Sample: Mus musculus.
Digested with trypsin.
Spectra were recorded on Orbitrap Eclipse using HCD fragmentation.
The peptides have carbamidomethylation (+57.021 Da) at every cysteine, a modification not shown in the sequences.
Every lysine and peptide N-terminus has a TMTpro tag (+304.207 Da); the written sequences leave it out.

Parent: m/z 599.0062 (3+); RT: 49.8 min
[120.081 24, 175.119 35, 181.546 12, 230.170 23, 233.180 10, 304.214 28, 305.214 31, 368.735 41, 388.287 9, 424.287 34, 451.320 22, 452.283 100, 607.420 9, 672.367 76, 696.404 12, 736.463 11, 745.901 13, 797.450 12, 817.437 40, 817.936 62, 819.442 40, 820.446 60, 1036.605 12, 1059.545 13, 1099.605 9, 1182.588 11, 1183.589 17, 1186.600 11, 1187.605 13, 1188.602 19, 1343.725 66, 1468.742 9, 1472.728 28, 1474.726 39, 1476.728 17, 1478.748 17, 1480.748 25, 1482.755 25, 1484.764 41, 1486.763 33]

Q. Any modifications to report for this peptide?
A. None to report.

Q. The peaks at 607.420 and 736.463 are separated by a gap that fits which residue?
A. The spacing comes out at 129.043. That corresponds to glutamate (E), residue mass 129.043.

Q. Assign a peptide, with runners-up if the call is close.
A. FPFTFDEKR, 99%

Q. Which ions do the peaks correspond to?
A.
175.119,y(1)
607.420,y(2)
304.214,y(2)++
736.463,y(3)
368.735,y(3)++
1099.605,y(6)
1343.725,y(8)
672.367,y(8)++
452.283,b(1)
696.404,b(3)
797.450,b(4)
1059.545,b(6)
424.287,a(1)
120.081,imm. F
305.214,whole tag